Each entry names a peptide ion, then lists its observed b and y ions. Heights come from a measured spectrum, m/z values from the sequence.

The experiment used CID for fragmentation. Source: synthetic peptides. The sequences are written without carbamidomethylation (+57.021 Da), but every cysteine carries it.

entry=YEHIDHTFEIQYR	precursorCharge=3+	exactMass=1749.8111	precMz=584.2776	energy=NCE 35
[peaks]
175.119 [1](y1+) 272.132 [1](b4++) 290.166 [2](y4++) 293.113 [18](b2+) 329.645 [1](b5++) 338.182 [8](y2+)
354.687 [1](y5++) 398.175 [11](b6++) 428.222 [3](y6++) 430.172 [19](b3+) 448.698 [35](b7++) 466.241 [20](y3+)
478.745 [9](y7++) 522.233 [20](b8++) 543.256 [7](b4+) 547.275 [10](y8++) 579.325 [23](y4+) 586.754 [3](b9++)
604.788 [9](y9++) 643.296 [11](b10++) 658.283 [5](b5+) 661.330 [30](y10++) 707.325 [6](b11++) 708.367 [57](y5+)
729.860 [100](y11++) 788.857 [2](b12++) 794.381 [8](y12++) 795.342 [19](b6+) 855.436 [36](y6+) 896.390 [3](b7+)
956.484 [8](y7+) 1043.458 [1](b8+) 1093.542 [1](y8+) 1172.501 [2](b9+) 1208.569 [3](y9+) 1285.585 [1](b10+)
1321.654 [1](y10+) 1413.643 [1](b11+)

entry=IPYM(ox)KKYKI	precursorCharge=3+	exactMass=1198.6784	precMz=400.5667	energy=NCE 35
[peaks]
132.102 [1](y1+) 211.144 [1](b2+) 212.134 [1](y3++) 260.197 [1](y2+) 276.181 [1](y4++) 325.173 [1](b5++)
374.207 [1](b3+) 389.220 [1](b6++) 413.746 [1](y6++) 423.260 [1](y3+) 470.752 [1](b7++) 495.278 [8](y7++)
521.243 [1](b4+) 534.799 [2](b8++) 543.804 [100](y8++) 551.355 [1](y4+) 649.338 [1](b5+) 679.450 [1](y5+)
777.433 [1](b6+) 826.486 [1](y6+) 940.496 [1](b7+) 989.549 [1](y7+)

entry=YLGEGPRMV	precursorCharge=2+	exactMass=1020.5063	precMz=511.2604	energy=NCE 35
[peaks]
249.127 [7](y2+) 277.155 [5](b2+) 280.155 [1](y5++) 334.176 [1](b3+) 387.201 [1](b7++) 405.228 [1](y3+)
429.729 [1](y8++) 452.721 [3](b8++) 463.219 [3](b4+) 502.281 [100](y4+) 520.240 [1](b5+) 559.302 [5](y5+)
688.345 [1](y6+) 745.366 [14](y7+) 773.394 [1](b7+) 858.450 [1](y8+) 904.435 [1](b8+)

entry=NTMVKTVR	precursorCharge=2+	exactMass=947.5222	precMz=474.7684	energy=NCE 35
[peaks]
175.119 [7](y1+) 216.098 [8](b2+) 252.169 [1](y4++) 274.187 [3](y2+) 338.178 [4](b6++) 347.138 [11](b3+)
367.223 [21](y6++) 375.235 [15](y3+) 417.747 [24](y7++) 446.207 [100](b4+) 503.330 [22](y4+) 574.302 [3](b5+)
602.398 [26](y5+) 675.349 [1](b6+) 733.439 [17](y6+) 774.418 [5](b7+) 834.487 [1](y7+)

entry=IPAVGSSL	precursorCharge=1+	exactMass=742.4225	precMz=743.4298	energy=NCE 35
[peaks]
211.144 [1](b2+) 219.134 [1](y2+) 282.181 [12](b3+) 306.166 [3](y3+) 363.187 [3](y4+) 381.250 [41](b4+)
438.271 [25](b5+) 462.256 [66](y5+) 525.303 [26](b6+) 533.293 [16](y6+) 612.335 [40](b7+) 630.346 [100](y7+)

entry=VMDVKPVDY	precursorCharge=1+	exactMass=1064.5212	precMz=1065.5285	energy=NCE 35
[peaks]
297.108 [1](y2+) 346.143 [51](b3+) 396.177 [1](y3+) 445.212 [53](b4+) 493.229 [49](y4+) 573.307 [14](b5+)
621.324 [36](y5+) 670.359 [6](b6+) 720.393 [82](y6+) 769.428 [32](b7+) 835.420 [13](y7+) 884.455 [100](b8+)
966.460 [2](y8+)